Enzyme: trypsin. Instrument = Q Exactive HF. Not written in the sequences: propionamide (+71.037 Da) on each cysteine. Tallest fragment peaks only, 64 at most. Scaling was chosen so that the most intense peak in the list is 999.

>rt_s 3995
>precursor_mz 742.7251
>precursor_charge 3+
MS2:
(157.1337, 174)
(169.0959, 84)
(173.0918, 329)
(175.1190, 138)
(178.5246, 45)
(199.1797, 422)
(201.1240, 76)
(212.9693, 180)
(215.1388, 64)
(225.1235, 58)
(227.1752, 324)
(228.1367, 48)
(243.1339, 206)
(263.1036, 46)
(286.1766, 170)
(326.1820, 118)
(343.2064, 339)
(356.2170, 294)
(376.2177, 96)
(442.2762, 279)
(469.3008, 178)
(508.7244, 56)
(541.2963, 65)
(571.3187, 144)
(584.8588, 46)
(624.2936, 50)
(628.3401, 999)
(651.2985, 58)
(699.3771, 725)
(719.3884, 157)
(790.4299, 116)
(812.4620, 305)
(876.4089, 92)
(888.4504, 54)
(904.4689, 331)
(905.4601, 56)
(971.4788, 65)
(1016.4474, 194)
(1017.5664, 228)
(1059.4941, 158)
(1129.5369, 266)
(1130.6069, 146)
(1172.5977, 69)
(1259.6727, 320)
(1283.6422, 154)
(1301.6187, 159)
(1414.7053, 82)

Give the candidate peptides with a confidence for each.
1) TALPASGSSTGELELLAGEVPAR [near certain, 99%]

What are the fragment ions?
- y6, 628.3401
- y7, 699.3771
- LL-CO internal, 199.1797
- y3, 343.2064
- b2, 173.0918
- LL internal, 227.1752
- y8, 812.4620
- LEL internal, 356.2170
- y4, 442.2762
- EL internal, 243.1339
- LELL internal, 469.3008
- b3, 286.1766
- b14, 1301.6187
- b12, 1059.4941
- y14-NH3 2+, 719.3884
- y5, 571.3187
- y1, 175.1190
- y3-NH3, 326.1820
- PA internal, 169.0959
- b15, 1414.7053
- b6, 541.2963
- EL-CO internal, 215.1388
- EL-H2O internal, 225.1235

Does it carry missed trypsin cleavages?
None were missed.